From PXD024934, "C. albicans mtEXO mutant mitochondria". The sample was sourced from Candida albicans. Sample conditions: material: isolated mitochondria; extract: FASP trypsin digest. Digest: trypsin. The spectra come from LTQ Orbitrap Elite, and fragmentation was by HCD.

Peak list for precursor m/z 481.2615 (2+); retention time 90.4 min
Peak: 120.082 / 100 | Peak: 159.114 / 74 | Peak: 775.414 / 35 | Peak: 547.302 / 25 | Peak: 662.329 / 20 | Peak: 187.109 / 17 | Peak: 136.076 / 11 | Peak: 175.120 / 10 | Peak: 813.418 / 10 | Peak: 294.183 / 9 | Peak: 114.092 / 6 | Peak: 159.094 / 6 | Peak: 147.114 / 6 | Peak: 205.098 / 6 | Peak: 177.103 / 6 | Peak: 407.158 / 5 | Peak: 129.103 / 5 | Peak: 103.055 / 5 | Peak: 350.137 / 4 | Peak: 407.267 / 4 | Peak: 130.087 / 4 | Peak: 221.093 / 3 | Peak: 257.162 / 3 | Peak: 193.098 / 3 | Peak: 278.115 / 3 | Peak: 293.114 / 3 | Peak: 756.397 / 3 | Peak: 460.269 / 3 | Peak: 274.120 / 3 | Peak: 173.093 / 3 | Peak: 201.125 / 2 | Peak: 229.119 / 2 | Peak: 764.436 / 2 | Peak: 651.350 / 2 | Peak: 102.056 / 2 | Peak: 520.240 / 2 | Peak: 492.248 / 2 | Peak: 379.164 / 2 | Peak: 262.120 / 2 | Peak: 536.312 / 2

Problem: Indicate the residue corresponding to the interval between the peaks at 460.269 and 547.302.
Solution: Subtraction gives 87.033, which matches the residue mass of serine (S) (87.032).

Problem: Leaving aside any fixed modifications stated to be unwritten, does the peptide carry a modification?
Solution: None.

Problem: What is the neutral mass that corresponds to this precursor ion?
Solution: The calculation (m/z − 1.00728) × 2 returns 960.508 Da.

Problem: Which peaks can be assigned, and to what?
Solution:
y1 +R	175.12
y3 +WV	460.27
y4 +S	547.30
y5 +D	662.33
y6 +L	775.41
b2 +SV	187.11
y2-NH3	257.16
a2	159.11
int LD-CO	201.13
int LD	229.12
int SW	274.12
imm W	159.09

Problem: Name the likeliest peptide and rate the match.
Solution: SVLDSWVR (confidence 99%)
Probable co-eluting peptide: FGGYELFK (2+, m/z 480.75): y1 147.11, b2 205.10, b3 262.12, y2 294.18, y3 407.27, y4 536.31, y6 756.40, y7 813.42